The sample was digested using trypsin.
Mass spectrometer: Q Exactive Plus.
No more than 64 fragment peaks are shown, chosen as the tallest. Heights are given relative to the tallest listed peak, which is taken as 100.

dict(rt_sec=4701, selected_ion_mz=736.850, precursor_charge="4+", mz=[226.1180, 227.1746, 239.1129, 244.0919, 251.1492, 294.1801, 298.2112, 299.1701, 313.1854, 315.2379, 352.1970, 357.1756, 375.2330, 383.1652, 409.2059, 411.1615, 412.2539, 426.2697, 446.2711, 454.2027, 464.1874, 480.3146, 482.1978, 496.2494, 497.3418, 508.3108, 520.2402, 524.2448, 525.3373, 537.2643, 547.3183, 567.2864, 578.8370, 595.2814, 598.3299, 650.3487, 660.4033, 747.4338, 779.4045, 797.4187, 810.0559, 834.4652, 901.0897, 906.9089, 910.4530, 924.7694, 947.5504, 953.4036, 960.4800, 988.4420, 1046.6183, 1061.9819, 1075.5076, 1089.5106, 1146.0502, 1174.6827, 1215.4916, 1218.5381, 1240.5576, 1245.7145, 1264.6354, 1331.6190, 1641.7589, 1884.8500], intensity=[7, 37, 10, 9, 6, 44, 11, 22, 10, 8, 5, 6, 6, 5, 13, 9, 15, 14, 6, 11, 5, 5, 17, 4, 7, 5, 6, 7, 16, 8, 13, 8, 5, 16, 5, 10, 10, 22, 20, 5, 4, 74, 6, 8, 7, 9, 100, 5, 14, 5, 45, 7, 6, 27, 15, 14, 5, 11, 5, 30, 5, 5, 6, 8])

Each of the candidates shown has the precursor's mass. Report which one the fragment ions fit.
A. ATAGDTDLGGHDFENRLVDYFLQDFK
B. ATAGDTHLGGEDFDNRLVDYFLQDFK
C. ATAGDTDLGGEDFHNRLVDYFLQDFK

Option B, ATAGDTHLGGEDFDNRLVDYFLQDFK.

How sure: high
Fragment matches: b3-H2O at 226.1180, int(AGD) at 244.0919, y2 at 294.1801, int(THL) at 352.1970, int(LQD) at 357.1756, y3 at 409.2059, int(GDTH) at 411.1615, y4-NH3 at 520.2402, y4 at 537.2643, y5 at 650.3487, y12++ at 779.4045, y6 at 797.4187, y20+++ at 810.0559, y23+++ at 901.0897, y14++ at 910.4530, y24+++ at 924.7694, y7 at 960.4800, y8 at 1075.5076, y18++ at 1089.5106, y19++ at 1146.0502
Apparently also in the isolation window: LIAQVISSLTASLR, charge 2, m/z 736.45; its peaks: b2 at 227.1746, b3 at 298.2112, y3 at 375.2330, b4 at 426.2697, y4 at 446.2711, b5 at 525.3373, y5 at 547.3183, y6 at 660.4033, y7 at 747.4338, y8 at 834.4652, y9 at 947.5504, y10 at 1046.6183, y11 at 1174.6827, y12 at 1245.7145